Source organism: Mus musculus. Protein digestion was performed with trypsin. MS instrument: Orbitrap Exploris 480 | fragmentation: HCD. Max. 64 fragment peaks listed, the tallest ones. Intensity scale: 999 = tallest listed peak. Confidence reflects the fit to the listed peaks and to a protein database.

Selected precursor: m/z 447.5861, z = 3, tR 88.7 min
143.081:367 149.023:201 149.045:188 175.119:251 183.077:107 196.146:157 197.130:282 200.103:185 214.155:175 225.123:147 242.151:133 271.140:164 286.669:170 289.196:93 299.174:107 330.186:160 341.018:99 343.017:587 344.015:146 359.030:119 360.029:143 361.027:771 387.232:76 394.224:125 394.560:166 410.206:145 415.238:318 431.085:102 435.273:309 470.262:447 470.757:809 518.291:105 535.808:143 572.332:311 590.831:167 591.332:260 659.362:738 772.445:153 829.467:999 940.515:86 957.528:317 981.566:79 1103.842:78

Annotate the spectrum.
175.119 (y1+); 435.273 (y3+); 572.332 (y4+); 286.669 (y4++); 659.362 (y5+); 330.186 (y5++); 772.445 (y6+); 829.467 (y7+); 415.238 (y7++); 957.528 (y8+); 535.808 (y9++); 143.081 (b2+); 271.140 (b3+); 470.262 (y8-H2O++); 470.757 (y8-NH3++); 590.831 (y10-H2O++); 591.332 (y10-NH3++); 200.103 (int(AQ)); 214.155 (int(QL-CO)); 242.151 (int(QL)); 299.174 (int(LQG))

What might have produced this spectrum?
AAQLQGLSHFLR
Confidence: 99%
Could also be: nothing close

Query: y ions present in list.
y1, y3, y4, y5, y6, y7, y8 and y9.

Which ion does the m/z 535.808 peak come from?
The peak at m/z 535.808 is assigned to y9++, which represents the last 9 residues (LQGLSHFLR), charge 2+.

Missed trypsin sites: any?
No.